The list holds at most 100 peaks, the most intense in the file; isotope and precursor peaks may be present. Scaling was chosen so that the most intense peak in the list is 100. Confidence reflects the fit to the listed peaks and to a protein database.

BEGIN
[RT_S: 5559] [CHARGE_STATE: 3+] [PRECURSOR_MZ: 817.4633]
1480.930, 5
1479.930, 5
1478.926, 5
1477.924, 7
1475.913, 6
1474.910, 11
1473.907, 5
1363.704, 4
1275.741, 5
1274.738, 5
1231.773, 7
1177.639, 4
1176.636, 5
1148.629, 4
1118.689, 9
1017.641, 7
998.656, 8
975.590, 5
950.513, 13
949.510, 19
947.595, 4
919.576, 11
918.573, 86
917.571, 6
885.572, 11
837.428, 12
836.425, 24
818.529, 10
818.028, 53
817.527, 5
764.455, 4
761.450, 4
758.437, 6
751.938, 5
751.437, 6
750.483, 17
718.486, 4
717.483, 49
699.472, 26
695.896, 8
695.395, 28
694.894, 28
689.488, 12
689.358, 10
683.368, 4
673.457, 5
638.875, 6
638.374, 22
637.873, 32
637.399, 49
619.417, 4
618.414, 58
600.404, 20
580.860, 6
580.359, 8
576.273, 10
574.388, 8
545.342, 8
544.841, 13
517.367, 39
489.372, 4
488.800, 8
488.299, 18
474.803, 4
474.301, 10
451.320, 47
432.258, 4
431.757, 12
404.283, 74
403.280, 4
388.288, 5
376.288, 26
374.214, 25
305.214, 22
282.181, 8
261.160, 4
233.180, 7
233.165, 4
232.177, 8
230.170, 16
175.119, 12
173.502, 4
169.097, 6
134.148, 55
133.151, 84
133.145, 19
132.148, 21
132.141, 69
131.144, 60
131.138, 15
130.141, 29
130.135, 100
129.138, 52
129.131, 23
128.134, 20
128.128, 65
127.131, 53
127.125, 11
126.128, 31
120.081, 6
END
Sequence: [TMTpro]-RQATTIIADNIIFLSDQAR (confident, 99%)
Modified residues: a TMTpro tag on the N-terminus
Molecular formula: C101[13C]7H181N29[15N]2O33
Precursor error: +2.7 ppm
Explained intensity: 58%
Cleavages seen: 12 of 18
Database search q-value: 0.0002
Protein: Single-stranded DNA-binding protein, mitochondrial (Ssbp1, P28042)
Protein positions: 127-145
Stretches of unproven order: R1-T5, S15-D16, Q17-A18
Marked peaks:
- immonium F, 120.081
- tag reporter, 126.128
- tag reporter, 127.125
- tag reporter, 127.131
- tag reporter, 128.128
- tag reporter, 128.134
- tag reporter, 129.131
- tag reporter, 129.138
- tag reporter, 130.135
- tag reporter, 130.141
- tag reporter, 131.138
- tag reporter, 131.144
- tag reporter, 132.141
- tag reporter, 132.148
- tag reporter, 133.145
- tag reporter, 133.151
- tag reporter, 134.148
- y1, 175.119
- whole tag, 305.214
- y3, 374.214
- b5^2+, 431.757
- b5^2+ 13C, 432.258
- b6^2+, 488.299
- b6^2+ 13C, 488.800
- b7^2+, 544.841
- b7^2+ 13C, 545.342
- y5, 576.273
- b8^2+, 580.359
- b8^2+ 13C, 580.860
- b9^2+, 637.873
- b9^2+ 13C, 638.374
- b9^2+ 13C2, 638.875
- y6, 689.358
- b10^2+, 694.894
- b10^2+ 13C, 695.395
- b10^2+ 13C2, 695.896
- b11^2+, 751.437
- b11^2+ 13C, 751.938
- y7, 836.425
- y7 13C, 837.428
- a6, 947.595
- y8, 949.510
- y8 13C, 950.513
- b6, 975.590
- y10, 1176.636
- y10 13C, 1177.639
- b9, 1274.738
- b9 13C, 1275.741

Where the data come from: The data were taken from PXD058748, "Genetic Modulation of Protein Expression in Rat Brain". The material is from Rattus norvegicus. Sample conditions: material: whole brain. The proteins had been digested by trypsin. The fragmentation method was HCD, and the measurements were made on Orbitrap Fusion.